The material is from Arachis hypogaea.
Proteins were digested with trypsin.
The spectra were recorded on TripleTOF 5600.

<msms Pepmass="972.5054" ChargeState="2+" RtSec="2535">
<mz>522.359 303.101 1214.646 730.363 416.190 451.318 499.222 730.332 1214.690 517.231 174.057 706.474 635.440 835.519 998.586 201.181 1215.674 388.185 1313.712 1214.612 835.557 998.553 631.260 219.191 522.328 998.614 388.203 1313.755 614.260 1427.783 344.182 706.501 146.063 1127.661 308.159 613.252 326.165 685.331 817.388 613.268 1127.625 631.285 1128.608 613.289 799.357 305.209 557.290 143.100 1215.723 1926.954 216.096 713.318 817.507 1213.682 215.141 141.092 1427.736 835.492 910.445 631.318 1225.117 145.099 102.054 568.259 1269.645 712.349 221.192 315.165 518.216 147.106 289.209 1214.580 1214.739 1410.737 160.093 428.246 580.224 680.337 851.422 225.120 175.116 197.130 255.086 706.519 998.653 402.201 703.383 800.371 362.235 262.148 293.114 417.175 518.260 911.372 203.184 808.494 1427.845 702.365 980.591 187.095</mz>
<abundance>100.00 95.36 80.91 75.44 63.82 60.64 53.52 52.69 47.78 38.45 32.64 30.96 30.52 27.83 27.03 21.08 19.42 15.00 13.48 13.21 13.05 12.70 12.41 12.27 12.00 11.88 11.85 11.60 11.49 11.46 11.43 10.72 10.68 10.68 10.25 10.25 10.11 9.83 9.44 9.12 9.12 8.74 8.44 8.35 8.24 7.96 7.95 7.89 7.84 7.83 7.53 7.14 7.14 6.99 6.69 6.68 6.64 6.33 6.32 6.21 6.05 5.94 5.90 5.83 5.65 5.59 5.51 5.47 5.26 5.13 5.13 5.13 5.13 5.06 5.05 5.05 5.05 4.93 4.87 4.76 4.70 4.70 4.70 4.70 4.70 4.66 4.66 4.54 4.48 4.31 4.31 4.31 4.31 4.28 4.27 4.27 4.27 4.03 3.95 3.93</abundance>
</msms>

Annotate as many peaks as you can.
451.318 y1, 522.359 y2, 635.440 y3, 706.474 y4, 835.519 y5, 998.586 y6, 1127.625 y7, 1214.646 y8, 1313.712 y9, 1427.783 y10, 174.057 b1, 303.101 b2, 416.190 b3, 517.231 b4, 631.285 b5, 730.332 b6, 817.388 b7, 817.507 y5-H2O, 1410.737 y10-NH3, 499.222 b4-H2O, 613.268 b5-H2O, 614.260 b5-NH3, 713.318 b6-NH3, 799.357 b7-H2O, 146.063 a1, 388.185 a3, 197.130 IT-H2O internal, 215.141 IT internal, 216.096 TN internal, 293.114 EY internal, 315.165 TNV internal, 344.182 EIT internal, 402.201 TNVS internal, 102.054 imm(E)

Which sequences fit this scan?
#1 [Acetyl]-MEITNVSEYEAIAK[iTRAQ8plex], 99%